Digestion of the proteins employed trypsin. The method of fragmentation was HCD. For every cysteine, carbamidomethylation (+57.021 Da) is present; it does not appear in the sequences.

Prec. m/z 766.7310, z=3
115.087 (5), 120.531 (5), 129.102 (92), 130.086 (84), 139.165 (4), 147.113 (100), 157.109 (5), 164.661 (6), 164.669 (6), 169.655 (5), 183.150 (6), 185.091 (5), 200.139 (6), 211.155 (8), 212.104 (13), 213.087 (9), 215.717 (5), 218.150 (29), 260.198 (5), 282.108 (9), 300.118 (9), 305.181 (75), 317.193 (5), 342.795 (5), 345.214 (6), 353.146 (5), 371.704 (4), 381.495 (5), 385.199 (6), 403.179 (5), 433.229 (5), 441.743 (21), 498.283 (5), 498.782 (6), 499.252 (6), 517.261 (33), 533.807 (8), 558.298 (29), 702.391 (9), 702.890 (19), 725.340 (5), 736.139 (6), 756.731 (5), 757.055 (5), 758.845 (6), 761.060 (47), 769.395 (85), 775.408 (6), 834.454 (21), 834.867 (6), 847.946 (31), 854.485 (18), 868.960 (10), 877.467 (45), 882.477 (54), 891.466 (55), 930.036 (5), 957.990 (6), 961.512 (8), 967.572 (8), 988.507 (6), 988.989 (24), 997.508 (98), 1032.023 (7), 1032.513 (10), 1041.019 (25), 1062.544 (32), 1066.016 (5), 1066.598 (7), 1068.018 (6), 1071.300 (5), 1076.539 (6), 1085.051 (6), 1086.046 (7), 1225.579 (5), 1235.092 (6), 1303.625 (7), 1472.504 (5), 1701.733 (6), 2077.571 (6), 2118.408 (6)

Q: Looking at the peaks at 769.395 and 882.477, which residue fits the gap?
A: The match is leucine or isoleucine (L/I): gap 113.082, residue mass 113.084.

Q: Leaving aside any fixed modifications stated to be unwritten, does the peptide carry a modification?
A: Nope.

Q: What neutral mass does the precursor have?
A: 2297.171 Da, found by subtracting 1.00728 from the m/z and multiplying the difference by 3.

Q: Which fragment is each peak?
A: 129.102 [y1-18], 130.086 [y1-17], 147.113 [y1], 185.091 [internal-SP], 200.139 [y2-18], 212.104 [internal-PN], 213.087 [internal-PD], 218.150 [y2], 282.108 [internal-SPD-18], 300.118 [internal-SPD], 305.181 [y3], 385.199 [b7^2+], 403.179 [y4-17], 433.229 [b8-17^2+], 441.743 [b8^2+], 498.283 [b9^2+], 498.782 [b9^2+ isotope], 499.252 [y5-18], 517.261 [y5], 533.807 [b10^2+], 558.298 [b5], 761.060 [p-17^3+], 769.395 [b7], 775.408 [b15-17^2+], 847.946 [b16^2+], 854.485 [a8], 882.477 [b8], 891.466 [b17^2+], 988.507 [b19-18^2+], 988.989 [b19-17^2+], 997.508 [b19^2+], 1032.023 [b20-18^2+], 1032.513 [b20-17^2+], 1041.019 [b20^2+], 1062.544 [y21-18^2+], 1066.598 [b10], 1068.018 [b21-17^2+], 1076.539 [b21^2+], 1303.625 [y13]

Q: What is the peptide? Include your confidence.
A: RVQSSPNLLAAGRESQSPDSAK (99%)

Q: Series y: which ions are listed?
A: y1, y2, y3, y5 and y13.

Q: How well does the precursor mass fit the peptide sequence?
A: The computed m/z is 766.7314; the error is therefore -0.5 ppm.